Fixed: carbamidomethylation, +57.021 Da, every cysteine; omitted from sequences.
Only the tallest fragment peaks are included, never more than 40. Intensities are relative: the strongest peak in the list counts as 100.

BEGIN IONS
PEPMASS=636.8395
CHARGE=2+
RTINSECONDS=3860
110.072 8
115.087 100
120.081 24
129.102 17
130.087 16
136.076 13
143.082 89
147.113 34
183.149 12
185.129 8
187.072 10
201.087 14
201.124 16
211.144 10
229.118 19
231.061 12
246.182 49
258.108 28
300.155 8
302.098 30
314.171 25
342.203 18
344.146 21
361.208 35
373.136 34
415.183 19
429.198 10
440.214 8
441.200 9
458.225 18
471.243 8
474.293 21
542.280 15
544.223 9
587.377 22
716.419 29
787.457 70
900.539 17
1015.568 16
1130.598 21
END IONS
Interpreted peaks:
  147.113 y1
  246.182 y2
  361.208 y3
  474.293 y4
  587.377 y5
  716.419 y6
  787.457 y7
  900.539 y8
  1015.568 y9
  1130.598 y10
  143.082 b2
  258.108 b3
  373.136 b4
  129.102 y1-18
  130.087 y1-17
  115.087 a2
  185.129 internal-LA
  187.072 internal-AD
  201.087 internal-AE
  201.124 internal-DL-28
  229.118 internal-DL
  231.061 internal-DD
  300.155 internal-DLA
  302.098 internal-ADD
  314.171 internal-LAE
  342.203 internal-LLD
  344.146 internal-DDL
  415.183 internal-ADDL
  429.198 internal-DLAE
  471.243 internal-ELLD
Possible peptides:
  AADDLAELLDVK (0.99)
Chemical formula: C55H93N13O21; Precursor mass error: +2.8 ppm; Explained intensity: 87%; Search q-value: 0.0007; Neutral mass: 1271.664 Da

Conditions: The protease here was trypsin. Fragmentation by HCD.